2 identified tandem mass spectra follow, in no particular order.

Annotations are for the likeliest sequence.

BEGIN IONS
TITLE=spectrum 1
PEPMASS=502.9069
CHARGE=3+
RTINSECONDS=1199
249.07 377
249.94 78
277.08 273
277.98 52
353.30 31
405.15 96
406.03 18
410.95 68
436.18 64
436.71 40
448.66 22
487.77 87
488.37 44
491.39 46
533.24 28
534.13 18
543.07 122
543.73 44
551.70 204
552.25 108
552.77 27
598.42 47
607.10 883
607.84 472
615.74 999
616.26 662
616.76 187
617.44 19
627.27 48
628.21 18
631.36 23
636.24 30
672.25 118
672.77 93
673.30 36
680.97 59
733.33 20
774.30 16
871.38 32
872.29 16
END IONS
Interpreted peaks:
- y5, 627.27
- y6, 774.30
- y7, 871.38
- y7^2, 436.18
- y8^2, 487.77
- y9^2, 551.70
- y10^2, 615.74
- y11^2, 672.77
- b2, 277.08
- b3, 405.15
- b4, 533.24
- b5, 636.24
- b6, 733.33
- b10^2, 631.36
- b11^2, 680.97
- a2, 249.07
- y9-H2O^2 or y9-NH3^2, 543.07
- b3 13C, 406.03
- y5 13C, 628.21
- y7 13C, 872.29
Top candidate: YLQQCPFEDHVK (0.99)
Mods: none
Precursor error: +1.0 ppm
Bonds covered: 9 of 11
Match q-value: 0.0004
Cleavage: one end was not made by the enzyme

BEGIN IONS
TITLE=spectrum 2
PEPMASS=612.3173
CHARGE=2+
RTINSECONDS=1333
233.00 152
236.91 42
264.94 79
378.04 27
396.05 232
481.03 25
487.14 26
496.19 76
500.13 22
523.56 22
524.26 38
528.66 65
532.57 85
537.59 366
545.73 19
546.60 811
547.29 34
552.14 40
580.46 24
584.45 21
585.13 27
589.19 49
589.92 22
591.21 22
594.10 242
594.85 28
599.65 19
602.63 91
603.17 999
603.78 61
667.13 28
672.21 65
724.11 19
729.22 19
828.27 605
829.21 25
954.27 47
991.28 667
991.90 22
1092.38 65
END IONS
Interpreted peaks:
- y2, 233.00
- y3, 396.05
- y5, 552.14
- y6, 667.13
- y9, 954.27
- b4, 500.13
- b6, 672.21
- b7, 729.22
- b8, 828.27
- b9, 991.28
- y3-H2O, 378.04
- b10-H2O^2, 537.59
- b10^2 or y10-H2O^2, 546.60
- p-H2O^2, 603.17
- b8 13C, 829.21
Top candidate: LRTEGDGVYTL (0.99)
Mods: none
Precursor error: +0.6 ppm
Bonds covered: 7 of 10
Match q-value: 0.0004
Cleavage: one end was not made by the enzyme

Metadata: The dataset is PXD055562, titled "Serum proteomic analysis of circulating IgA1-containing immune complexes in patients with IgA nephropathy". Sample source (organism): Homo sapiens. The study asks which serum proteins travel with IgA1 in circulating immune complexes in IgA nephropathy. Serum IgA1 from patients and healthy controls was purified and separated by size exclusion chromatography into three molecular forms: immune complexes, polymeric IgA1 and monomeric IgA1. Each form was proteolytically digested and its proteome profiled by LC-MS. Digestion protease: trypsin. Measurements were performed with LTQ Orbitrap Velos as the instrument. The fragment scans are low resolution (about ±0.5 m/z).